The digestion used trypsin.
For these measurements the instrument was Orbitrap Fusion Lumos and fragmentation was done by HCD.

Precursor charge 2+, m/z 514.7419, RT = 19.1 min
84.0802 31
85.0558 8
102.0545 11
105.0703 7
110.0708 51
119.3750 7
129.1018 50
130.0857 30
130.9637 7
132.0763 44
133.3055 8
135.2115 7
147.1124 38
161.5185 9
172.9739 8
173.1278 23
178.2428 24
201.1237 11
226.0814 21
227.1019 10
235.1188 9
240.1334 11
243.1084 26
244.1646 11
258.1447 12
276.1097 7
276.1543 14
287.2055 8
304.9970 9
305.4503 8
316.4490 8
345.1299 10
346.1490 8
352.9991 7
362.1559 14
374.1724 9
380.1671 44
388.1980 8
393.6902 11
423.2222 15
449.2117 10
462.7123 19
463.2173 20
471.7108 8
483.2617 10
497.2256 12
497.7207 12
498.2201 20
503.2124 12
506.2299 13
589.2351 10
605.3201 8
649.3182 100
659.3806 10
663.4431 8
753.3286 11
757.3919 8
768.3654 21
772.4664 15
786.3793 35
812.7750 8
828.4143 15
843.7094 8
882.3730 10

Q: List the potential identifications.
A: NQHPEFEK, 98%

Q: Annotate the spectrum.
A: 147.1124 y1 +K | 276.1543 y2 +E | 423.2222 y3 +F | 649.3182 y5 +PE | 786.3793 y6 +H | 393.6902 y6^2 | 243.1084 b2 +NQ | 380.1671 b3 +H | 753.3286 b6 +PEF | 882.3730 b7 +E | 129.1018 y1-H2O | 130.0857 y1-NH3 | 258.1447 y2-H2O | 768.3654 y6-H2O | 449.2117 y7-NH3^2 | 226.0814 b2-NH3 | 362.1559 b3-H2O | 589.2351 b5-NH3 | 506.2299 p-NH3^2 | 227.1019 int PE | 235.1188 int HP | 374.1724 int PEF | 503.2124 int PEFE | 84.0802 immonium K-NH3 | 102.0545 immonium E | 110.0708 immonium H

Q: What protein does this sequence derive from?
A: Glutamate dehydrogenase (CUB97_03070, A0A2M8M818), residues 36 to 43; the same sequence is also encoded elsewhere (other genes: 4).

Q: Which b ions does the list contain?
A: b2, b3, b6 and b7.

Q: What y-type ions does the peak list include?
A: y1, y2, y3, y5 and y6.